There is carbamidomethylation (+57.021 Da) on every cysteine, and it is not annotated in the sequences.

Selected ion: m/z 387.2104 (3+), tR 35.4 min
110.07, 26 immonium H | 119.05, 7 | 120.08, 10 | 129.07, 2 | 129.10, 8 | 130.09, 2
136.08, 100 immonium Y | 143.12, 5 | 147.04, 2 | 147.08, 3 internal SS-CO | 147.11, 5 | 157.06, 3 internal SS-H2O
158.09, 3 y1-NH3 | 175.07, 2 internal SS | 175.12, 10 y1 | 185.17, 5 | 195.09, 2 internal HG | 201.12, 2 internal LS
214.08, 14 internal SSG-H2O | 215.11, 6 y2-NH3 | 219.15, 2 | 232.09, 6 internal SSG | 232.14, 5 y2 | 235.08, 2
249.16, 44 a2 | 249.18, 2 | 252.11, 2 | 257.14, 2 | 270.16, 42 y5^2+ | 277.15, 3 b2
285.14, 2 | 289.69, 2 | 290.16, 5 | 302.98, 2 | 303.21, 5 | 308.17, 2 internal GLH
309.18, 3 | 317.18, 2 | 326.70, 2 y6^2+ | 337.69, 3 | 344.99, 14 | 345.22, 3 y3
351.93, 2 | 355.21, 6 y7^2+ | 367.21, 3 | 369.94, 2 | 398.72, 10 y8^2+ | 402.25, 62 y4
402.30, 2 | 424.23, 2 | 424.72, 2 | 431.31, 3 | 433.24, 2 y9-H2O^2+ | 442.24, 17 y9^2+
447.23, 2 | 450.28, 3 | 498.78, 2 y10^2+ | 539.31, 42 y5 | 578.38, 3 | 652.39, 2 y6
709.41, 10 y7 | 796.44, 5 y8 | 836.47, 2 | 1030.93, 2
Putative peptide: YLSSGLHGLGR
Confidence: secure, 99%
Modified residues: none; Elemental formula: C51H82N16O15; Calculated monoisotopic mass: 1158.6146 Da; Precursor mass error: -4.5 ppm; Share of listed intensity explained: 78%; Measured neutral mass: 1158.609 Da

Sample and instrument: The sample material stems from Homo sapiens. Fragmentation was carried out by HCD.